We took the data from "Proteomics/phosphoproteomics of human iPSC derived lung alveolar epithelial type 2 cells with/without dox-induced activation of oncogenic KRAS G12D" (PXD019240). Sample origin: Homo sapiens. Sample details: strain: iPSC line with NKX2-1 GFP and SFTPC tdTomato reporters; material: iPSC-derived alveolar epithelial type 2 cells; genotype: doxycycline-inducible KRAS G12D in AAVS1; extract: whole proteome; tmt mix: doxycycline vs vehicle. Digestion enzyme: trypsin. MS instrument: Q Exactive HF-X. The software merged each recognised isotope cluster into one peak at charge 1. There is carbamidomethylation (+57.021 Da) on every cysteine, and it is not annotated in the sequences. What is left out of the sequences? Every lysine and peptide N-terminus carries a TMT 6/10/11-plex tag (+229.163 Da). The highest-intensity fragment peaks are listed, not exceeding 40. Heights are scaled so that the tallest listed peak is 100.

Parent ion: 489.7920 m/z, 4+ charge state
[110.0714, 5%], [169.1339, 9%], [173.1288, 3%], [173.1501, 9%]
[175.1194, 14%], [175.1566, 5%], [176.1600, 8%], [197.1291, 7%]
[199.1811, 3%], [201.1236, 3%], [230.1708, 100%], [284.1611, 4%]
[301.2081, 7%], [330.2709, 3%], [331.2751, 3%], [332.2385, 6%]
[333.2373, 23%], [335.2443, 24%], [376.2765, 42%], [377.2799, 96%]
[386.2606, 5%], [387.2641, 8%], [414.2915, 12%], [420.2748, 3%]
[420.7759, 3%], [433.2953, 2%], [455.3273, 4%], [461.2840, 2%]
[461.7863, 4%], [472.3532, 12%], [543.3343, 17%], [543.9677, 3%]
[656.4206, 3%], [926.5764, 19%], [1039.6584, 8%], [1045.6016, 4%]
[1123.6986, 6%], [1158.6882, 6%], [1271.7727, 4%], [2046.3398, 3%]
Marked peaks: y1 +R 175.1194 | y5++ 420.2748 | y6 +S 926.5764 | y7 +L 1039.6584 | b1 +A 301.2081 | b2 +L 414.2915 | b3 +E 543.3343 | b4 +L 656.4206 | Imm-H 110.0714 | cleaved tag 230.1708
Top candidate: ALELNM(+15.99)LSLKGHR
Confidence: confident
Close rivals: none close
Precursor error: -0.2 ppm | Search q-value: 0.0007 | Organism: Homo sapiens | Residues the ladder does not order: N5-M6, L9-H12